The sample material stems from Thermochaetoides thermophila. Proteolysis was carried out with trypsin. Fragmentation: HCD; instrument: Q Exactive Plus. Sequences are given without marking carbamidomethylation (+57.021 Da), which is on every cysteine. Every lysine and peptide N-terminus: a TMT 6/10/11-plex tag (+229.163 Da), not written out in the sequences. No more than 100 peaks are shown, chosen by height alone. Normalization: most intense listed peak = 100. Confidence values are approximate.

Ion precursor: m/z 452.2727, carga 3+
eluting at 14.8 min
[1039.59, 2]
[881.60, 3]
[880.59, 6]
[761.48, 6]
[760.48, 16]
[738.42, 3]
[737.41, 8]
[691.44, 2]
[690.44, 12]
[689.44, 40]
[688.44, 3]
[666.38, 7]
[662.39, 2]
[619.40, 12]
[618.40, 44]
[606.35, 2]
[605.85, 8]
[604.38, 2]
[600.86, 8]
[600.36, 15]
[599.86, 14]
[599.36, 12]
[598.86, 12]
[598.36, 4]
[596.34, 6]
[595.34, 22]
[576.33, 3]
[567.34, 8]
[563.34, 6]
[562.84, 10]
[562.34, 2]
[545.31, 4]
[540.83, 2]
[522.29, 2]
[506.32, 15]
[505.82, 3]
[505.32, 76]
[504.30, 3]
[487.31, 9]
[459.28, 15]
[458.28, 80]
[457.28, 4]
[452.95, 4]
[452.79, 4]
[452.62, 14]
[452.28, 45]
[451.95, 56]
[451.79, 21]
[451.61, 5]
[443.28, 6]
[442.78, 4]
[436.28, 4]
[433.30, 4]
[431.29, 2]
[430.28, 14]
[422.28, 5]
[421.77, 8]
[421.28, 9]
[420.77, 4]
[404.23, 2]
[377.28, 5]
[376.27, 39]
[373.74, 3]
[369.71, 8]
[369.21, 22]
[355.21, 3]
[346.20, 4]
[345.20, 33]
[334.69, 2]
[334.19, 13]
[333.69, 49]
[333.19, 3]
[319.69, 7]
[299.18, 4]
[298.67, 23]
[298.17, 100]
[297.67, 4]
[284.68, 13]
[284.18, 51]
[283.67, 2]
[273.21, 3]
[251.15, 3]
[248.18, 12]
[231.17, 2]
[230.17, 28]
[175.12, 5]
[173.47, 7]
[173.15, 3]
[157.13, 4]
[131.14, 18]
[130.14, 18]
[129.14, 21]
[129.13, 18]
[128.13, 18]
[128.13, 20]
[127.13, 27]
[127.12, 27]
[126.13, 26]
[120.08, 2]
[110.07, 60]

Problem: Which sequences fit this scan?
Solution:
* DLHAAIEK, 0.99

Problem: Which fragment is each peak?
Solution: 110.07 H immonium, 126.13 tag reporter, 127.12 tag reporter, 127.13 tag reporter, 128.13 tag reporter, 128.13 tag reporter, 129.13 tag reporter, 129.14 tag reporter, 130.14 tag reporter, 131.14 tag reporter, 230.17 whole tag, 231.17 whole tag iso1, 251.15 internal LH, 298.17 b3^2, 298.67 b3^2 iso1, 299.18 b3^2 iso2, 333.69 b4^2, 334.19 b4^2 iso1, 334.69 b4^2 iso2, 345.20 b1, 346.20 b1 iso1, 369.21 b5^2, 369.71 b5^2 iso1, 376.27 y1, 377.28 y1 iso1, 430.28 a2, 431.29 a2 iso1, 458.28 b2, 459.28 b2 iso1, 487.31 y2-18, 505.32 y2, 506.32 y2 iso1, 567.34 a3, 595.34 b3, 596.34 b3 iso1, 618.40 y3, 619.40 y3 iso1, 666.38 b4, 689.44 y4, 690.44 y4 iso1, 691.44 y4 iso2, 737.41 b5, 738.42 b5 iso1, 760.48 y5, 761.48 y5 iso1

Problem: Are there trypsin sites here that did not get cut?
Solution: Missed cleavages: none.